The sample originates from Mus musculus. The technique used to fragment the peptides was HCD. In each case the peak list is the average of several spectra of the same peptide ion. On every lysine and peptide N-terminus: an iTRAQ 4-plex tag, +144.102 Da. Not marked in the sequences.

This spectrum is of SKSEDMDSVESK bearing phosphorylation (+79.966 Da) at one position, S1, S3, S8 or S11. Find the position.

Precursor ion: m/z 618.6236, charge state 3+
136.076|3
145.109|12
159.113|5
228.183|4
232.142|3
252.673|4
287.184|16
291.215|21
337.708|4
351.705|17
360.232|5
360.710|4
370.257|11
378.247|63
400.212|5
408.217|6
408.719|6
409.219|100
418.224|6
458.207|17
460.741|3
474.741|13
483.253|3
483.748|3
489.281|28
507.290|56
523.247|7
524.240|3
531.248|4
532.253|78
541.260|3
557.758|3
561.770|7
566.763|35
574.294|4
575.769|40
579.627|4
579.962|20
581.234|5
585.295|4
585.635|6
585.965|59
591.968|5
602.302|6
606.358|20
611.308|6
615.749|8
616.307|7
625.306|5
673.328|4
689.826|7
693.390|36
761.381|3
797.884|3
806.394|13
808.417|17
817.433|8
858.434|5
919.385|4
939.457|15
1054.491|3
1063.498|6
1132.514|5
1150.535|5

The ions b1 at 232.142 and b2^2 at 252.673 fit S3 and not S1. The evidence from b5^2 at 458.207, y5 at 693.390 and y6 at 808.417 fits S3 and not S8. The modification must be on S3, not on S11, to fit y2 at 378.247, y3 at 507.290 and y5 at 693.390. S3 is the modified position, so the peptide reads SKS(ph)EDMDSVESK.

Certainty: 0.90
Competing matches: S(ph)KSEDMDSVESK - 0.05
Peak assignments (best match):
- whole tag, 145.109
- b1, 232.142
- b2^2, 252.673
- b3-98^2, 287.184
- y1, 291.215
- b4-98^2, 351.705
- y2-18, 360.232
- y2, 378.247
- b5-98^2, 409.219
- b5^2, 458.207
- b6-98^2, 474.741
- y3-18, 489.281
- y3, 507.290
- b7-98^2, 532.253
- b8-98^2, 575.769
- parent-98^3, 585.965
- y4, 606.358
- b8-18^2, 615.749
- b9-98^2, 625.306
- b10-98^2, 689.826
- y5, 693.390
- y6, 808.417
- b5-98, 817.433
- y7, 939.457
- y8, 1054.491
- b7-98, 1063.498
- b8-98, 1150.535